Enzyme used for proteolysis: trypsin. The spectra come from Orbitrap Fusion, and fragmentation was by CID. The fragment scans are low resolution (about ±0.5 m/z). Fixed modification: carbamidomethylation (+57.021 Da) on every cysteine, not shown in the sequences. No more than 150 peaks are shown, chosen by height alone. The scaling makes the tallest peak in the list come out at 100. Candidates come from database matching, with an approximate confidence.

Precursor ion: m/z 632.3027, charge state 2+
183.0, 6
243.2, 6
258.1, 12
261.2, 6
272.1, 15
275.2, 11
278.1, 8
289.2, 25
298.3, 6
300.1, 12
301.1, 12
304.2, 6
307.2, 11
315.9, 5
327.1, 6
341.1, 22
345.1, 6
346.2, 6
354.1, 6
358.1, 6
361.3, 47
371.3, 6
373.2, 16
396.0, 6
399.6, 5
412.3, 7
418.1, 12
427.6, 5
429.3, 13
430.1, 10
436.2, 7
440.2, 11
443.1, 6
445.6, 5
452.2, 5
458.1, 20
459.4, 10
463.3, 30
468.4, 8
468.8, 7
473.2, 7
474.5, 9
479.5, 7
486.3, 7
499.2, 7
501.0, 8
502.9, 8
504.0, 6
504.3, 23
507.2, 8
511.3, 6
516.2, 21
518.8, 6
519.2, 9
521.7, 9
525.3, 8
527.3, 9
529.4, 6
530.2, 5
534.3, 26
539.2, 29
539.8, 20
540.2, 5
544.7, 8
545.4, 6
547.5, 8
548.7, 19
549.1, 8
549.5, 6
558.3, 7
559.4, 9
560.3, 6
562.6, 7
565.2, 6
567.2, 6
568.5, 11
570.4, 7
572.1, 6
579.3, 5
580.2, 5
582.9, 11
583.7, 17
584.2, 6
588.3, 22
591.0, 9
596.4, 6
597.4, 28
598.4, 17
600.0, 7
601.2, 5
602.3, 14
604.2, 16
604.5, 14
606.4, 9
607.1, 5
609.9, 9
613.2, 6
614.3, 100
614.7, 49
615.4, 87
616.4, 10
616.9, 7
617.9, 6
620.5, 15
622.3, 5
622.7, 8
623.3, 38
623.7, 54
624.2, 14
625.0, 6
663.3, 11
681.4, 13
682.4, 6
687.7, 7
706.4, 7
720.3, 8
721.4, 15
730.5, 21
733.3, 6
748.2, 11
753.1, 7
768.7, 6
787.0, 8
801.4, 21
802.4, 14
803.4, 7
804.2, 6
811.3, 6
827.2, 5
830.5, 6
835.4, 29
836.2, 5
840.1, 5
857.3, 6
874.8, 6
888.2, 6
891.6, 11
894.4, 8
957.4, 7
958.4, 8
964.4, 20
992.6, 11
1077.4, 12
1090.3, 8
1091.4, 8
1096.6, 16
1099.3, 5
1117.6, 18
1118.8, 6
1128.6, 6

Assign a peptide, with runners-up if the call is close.
GELESDVASTQK (98%)

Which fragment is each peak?
  258.1 y2-NH3
  272.1 a3
  275.2 y2
  300.1 b3
  429.3 b4
  463.3 y4
  516.2 b5
  534.3 y5
  539.2 y10++
  613.2 b6-H2O
  623.7 prec-H2O++
  748.2 y7
  801.4 b8
  802.4 b8 13C
  835.4 y8
  836.2 y8 13C
  964.4 y9
  1077.4 y10
  1117.6 b11

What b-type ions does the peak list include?
b3, b4, b5, b8 and b11.

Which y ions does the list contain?
y2, y4, y5, y7, y8, y9 and y10.